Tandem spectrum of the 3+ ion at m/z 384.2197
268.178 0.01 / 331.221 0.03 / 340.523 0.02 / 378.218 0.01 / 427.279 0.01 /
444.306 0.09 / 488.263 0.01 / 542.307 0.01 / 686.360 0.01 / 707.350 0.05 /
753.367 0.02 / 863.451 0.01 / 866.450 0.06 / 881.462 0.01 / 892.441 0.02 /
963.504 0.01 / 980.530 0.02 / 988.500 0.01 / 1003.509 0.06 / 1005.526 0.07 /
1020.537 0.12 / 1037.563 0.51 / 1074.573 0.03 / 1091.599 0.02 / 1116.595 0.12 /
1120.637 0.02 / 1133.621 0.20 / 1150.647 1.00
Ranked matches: {"KRYGSDRRL": "high, 90%"}
Elemental formula: C48H83N19O14
Calculated monoisotopic mass: 1149.6367 Da
Precursor error: +0.5 ppm
Cleavages seen: 3 of 8
Source protein: RNA-binding protein 14 (RBM14, Q96PK6)
Observed mass: 1149.637 Da
Residues the ladder does not order: K1-R2, Y3-D6, R8-L9
Fragment assignments:
1150.65  p
444.31  y3
1005.53  y8-NH3
866.45  y7
707.35  b6
542.31  y4-NH3
378.22  p-H2O 3+
427.28  y3-NH3
863.45  b7
686.36  y6-NH3
488.26  b4-NH3
268.18  b2-NH3

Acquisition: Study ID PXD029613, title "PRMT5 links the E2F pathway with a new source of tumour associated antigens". The sample is from Homo sapiens. Experimental condition: strain: HCT116; material: colon cancer cells. Data were acquired on peptides that had not been treated with a protease. Data were collected on Orbitrap Fusion Lumos.